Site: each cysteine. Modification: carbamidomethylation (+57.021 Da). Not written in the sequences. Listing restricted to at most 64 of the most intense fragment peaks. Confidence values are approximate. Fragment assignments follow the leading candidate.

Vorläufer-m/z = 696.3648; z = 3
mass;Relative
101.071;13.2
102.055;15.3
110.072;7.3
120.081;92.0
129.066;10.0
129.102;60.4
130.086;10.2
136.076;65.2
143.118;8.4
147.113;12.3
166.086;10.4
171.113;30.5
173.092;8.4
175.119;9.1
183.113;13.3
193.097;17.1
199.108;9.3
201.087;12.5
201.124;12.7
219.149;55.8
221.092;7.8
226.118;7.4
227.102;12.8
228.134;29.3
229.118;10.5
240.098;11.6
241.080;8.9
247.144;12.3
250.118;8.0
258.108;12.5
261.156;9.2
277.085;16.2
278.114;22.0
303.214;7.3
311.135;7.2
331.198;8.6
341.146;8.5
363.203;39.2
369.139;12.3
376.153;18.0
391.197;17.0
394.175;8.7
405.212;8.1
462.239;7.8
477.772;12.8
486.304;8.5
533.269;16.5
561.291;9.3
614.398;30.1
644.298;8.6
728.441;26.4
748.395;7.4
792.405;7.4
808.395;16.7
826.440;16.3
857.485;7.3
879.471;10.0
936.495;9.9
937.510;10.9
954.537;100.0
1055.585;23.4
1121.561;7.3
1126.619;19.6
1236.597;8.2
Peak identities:
- y(1), 147.113
- y(2), 303.214
- y(5), 614.398
- y(6), 728.441
- y(7), 857.485
- y(8), 954.537
- y(8)(2+), 477.772
- y(9), 1055.585
- y(10), 1126.619
- y(14)(2+), 792.405
- b(2), 171.113
- b(3), 228.134
- b(4), 391.197
- y(1)-H2O, 129.102
- y(1)-NH3, 130.086
- y(8)-NH3, 937.510
- a(2), 143.118
- a(4), 363.203
- internal GGY, 278.114
- internal PEN, 341.146
- immonium Q, 101.071
- immonium E, 102.055
- immonium Y, 136.076
Leading candidate: LGGYLAEEQATPENPTIRK, probability 0.99
Monoisotopic mass: 2086.0695 Da; Precursor mass error: +1.5 ppm; Bonds covered: 12 of 18; Protein match: DnaJ homolog subfamily C member 13 (DNAJC13, O75165); Organism: Homo sapiens; Stretches of unproven order: L1-G2, A6-Q9, P15-I17
Further peaks fit a co-eluting peptide: FVM(+15.99)EVEVDGQKFQGAGSNK, 3+, precursor 696.00. Ions: b(2) 247.144, y(2) 261.156, y(4) 405.212, y(6) 533.269, y(8) 808.395, y(9) 936.495, y(12) 1236.597

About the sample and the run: organism=Homo sapiens. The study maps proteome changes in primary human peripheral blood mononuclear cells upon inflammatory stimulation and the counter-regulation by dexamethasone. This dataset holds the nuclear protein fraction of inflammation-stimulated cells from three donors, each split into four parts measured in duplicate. Sample conditions: material: peripheral blood mononuclear cells; treatment: inflammatory stimulation; extract: nuclear proteins; method: Q Exactive LC-MS/MS. The protein sample was treated with trypsin for digestion. MS2 fragmentation method: HCD.